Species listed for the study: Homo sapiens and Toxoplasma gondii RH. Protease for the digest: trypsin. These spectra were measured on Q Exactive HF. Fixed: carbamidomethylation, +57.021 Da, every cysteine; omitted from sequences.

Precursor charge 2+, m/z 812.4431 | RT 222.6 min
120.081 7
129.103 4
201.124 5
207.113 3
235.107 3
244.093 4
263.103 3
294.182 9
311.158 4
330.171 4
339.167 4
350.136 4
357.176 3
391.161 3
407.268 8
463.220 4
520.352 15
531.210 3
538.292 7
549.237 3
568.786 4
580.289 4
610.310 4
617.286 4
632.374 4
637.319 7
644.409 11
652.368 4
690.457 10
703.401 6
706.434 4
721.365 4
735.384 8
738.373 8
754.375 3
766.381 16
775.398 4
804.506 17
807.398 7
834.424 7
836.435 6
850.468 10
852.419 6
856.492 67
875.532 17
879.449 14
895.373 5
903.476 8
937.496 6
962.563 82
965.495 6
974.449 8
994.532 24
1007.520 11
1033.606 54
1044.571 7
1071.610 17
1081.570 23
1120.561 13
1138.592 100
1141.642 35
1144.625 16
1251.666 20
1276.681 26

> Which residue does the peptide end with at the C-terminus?
Lysine, i.e. K.

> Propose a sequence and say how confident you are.
ISFDQASANGILLFK
Posterior probability: 0.99

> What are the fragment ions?
immonium F 120.081, y1-H2O+ 129.103, b2+ 201.124, y2+ 294.182, internal SFD 350.136, internal FDQ 391.161, y3+ 407.268, b4+ 463.220, y4+ 520.352, y6+ 690.457, y7+ 804.506, y8+ 875.532, y9+ 962.563, y10+ 1033.606, y11-NH3+ 1144.625, y12+ 1276.681

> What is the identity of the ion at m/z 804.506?
m/z 804.506 is assigned as y7+, that is, the last 7 residues (NGILLFK), charge 1+.